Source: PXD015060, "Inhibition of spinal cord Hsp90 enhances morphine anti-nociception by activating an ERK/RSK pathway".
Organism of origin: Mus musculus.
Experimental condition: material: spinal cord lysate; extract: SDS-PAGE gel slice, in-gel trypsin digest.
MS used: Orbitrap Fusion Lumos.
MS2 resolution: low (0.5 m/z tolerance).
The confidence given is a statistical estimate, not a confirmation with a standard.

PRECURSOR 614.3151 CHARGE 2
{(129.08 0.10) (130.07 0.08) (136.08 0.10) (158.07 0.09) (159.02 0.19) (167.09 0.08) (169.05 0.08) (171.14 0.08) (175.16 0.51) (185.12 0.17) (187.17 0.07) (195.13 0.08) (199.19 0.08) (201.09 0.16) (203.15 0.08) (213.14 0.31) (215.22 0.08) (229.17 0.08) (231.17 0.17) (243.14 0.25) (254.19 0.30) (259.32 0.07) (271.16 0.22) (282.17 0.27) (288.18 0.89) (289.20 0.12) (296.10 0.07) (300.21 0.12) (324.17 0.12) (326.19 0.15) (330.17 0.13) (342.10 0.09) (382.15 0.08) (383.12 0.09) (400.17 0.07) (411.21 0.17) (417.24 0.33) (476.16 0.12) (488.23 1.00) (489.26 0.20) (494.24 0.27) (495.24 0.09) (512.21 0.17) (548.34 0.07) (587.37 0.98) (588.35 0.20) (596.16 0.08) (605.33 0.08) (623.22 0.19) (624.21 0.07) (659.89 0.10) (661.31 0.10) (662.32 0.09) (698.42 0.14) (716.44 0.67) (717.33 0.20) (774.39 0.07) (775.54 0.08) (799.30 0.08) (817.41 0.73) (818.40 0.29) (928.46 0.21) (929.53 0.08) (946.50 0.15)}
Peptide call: (-17.03)-QGLETEVAELR (0.99)
Elemental formula: C52H86N14O20 | Monoisotopic mass: 1226.6143 Da | Protein's organism: Mus musculus | Neutral mass: 1226.616 Da | Order taken from the database: Q1-G2
Interpreted peaks:
| m/z | ion |
|---|---|
| 175.16 | y(1) |
| 288.18 | y(2) |
| 417.24 | y(3) |
| 488.23 | y(4) |
| 587.37 | y(5) |
| 716.44 | y(6) |
| 817.41 | y(7) |
| 946.50 | y(8) |
| 169.05 | b(2) |
| 282.17 | b(3) |
| 411.21 | b(4) |
| 512.21 | b(5) |
| 158.07 | y(1)-NH3 |
| 271.16 | y(2)-NH3 |
| 698.42 | y(6)-H2O |
| 799.30 | y(7)-H2O |
| 928.46 | y(8)-H2O |
| 494.24 | b(5)-H2O |
| 623.22 | b(6)-H2O |
| 254.19 | a(3) |
| 383.12 | a(4) |
| 605.33 | precursor-H2O²⁺ |
| 489.26 | y(4) isotope |
| 588.35 | y(5) isotope |
| 717.33 | y(6) isotope |
| 818.40 | y(7) isotope |
| 929.53 | y(8)-H2O isotope |